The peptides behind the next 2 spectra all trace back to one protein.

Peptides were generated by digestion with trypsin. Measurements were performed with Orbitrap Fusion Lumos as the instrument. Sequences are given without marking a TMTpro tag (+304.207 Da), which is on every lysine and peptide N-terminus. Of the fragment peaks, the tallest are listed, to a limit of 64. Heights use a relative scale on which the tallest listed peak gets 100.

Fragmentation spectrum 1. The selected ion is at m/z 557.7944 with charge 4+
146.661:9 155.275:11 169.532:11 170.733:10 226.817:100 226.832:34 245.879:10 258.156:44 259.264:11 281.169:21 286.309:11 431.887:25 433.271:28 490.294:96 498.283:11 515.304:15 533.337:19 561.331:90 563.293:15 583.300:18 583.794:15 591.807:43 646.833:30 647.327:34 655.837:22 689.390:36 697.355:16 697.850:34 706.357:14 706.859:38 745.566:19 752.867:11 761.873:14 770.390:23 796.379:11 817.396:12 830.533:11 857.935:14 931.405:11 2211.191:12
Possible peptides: {"GAGAQQTQGGGQRPDSRPR": "99%"}
Assignments:
515.304  y4
258.156  y4++
563.293  y10++
591.807  y11++
655.837  y12++
706.357  y13++
770.390  y14++
433.271  b2
490.294  b3
561.331  b4
689.390  b5
646.833  y12-H2O++
647.327  y12-NH3++
697.355  y13-H2O++
697.850  y13-NH3++
761.873  y14-NH3++
533.337  a4

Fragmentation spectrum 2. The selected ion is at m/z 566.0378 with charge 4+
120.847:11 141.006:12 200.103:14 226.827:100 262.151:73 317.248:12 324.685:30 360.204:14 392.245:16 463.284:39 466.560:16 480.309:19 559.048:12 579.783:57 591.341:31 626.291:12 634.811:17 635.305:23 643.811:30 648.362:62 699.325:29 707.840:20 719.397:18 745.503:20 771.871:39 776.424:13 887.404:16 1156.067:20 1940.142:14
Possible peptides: {"SAQGAGAQQTQGGGQRPDSR": "99%"}
Assignments:
262.151  y2
579.783  y11++
643.811  y12++
707.840  y13++
771.871  y15++
392.245  b1
463.284  b2
591.341  b3
648.362  b4
719.397  b5
776.424  b6
634.811  y12-H2O++
635.305  y12-NH3++
699.325  y13-NH3++
200.103  internal AQ

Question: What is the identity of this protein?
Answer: ATP-dependent RNA helicase (rhlB, Q6MHS8).

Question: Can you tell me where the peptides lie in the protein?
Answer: SAQGAGAQQTQGGGQRPDSR (463-482), GAGAQQTQGGGQRPDSRPR (466-484).

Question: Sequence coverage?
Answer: 22 of 549 residues (4%).